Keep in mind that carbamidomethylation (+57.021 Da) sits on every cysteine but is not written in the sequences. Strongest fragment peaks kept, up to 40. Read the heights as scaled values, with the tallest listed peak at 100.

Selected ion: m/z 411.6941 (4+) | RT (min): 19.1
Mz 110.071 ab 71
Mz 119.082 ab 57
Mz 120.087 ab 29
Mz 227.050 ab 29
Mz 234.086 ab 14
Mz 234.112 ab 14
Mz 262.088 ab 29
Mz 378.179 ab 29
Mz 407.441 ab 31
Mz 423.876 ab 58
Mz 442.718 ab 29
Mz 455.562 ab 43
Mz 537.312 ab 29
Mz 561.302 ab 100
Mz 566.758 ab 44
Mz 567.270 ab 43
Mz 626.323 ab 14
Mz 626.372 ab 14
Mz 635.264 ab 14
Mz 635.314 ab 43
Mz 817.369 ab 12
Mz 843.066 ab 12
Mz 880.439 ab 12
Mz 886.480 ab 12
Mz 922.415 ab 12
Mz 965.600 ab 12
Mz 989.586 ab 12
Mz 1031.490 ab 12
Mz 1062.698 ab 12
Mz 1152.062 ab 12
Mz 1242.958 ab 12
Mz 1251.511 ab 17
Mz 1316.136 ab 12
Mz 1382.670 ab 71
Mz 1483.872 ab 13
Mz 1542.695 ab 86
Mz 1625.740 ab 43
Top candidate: TCLHTFEGHADTVR
ID confidence: 99%
PTMs: only the fixed ones
Formula: C69H106N22O23S
Mass error: -3.0 ppm
Explained intensity: 53%
Bonds covered: 8 of 13
Measured neutral mass: 1642.747 Da
Interpreted peaks: y5 (561.302), y13 (1542.695), H immonium (110.071), y12 (1382.670), y11 3+ (423.876), y11 2+ (635.314), p-NH3 4+ (407.441), b2 (262.088), y10 3+ (378.179), y8 2+ (442.718), b11-H2O (1251.511), b11 2+ (635.264), y9 (1031.490)

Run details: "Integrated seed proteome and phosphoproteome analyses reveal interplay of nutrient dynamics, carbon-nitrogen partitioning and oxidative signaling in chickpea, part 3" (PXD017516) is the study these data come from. The sample derives from Cicer arietinum. Protein digestion was performed with trypsin. MS instrument: TripleTOF 6600.